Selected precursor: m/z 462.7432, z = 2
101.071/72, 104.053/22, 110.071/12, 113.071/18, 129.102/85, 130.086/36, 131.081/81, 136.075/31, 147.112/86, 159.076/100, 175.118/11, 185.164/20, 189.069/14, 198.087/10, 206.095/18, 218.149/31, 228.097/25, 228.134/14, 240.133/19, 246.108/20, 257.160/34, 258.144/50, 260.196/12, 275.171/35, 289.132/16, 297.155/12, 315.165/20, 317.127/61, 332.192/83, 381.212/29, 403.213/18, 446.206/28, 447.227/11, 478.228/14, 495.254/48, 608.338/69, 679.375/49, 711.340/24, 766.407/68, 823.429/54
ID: TGSALNYAK, probability 99%
Mods: none | Matched intensity: 59% | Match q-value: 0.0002 | Protein: Uncharacterized protein LOC116294019 (LOC116294019, A0A6P8HLZ1) | Neutral mass: 923.472 Da
Fragment matches: 129.102 [y1-H2O]; 130.086 [y1-NH3]; 131.081 [a2]; 136.075 [imm Y]; 147.112 [y1]; 159.076 [b2]; 218.149 [y2]; 228.097 [b3-H2O]; 228.134 [int LN]; 246.108 [b3]; 381.212 [y3]; 403.213 [y8-H2O++]; 478.228 [y4-NH3]; 495.254 [y4]; 608.338 [y5]; 679.375 [y6]; 766.407 [y7]; 823.429 [y8]

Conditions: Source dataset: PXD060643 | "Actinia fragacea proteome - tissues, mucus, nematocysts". Species of origin: Actinia fragacea. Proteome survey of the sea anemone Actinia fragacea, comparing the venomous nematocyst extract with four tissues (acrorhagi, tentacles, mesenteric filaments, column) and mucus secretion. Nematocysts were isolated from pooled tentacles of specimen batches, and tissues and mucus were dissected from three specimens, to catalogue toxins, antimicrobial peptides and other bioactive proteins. Peptides were produced with trypsin as the protease. The experiment used Q Exactive HF as its mass spectrometer.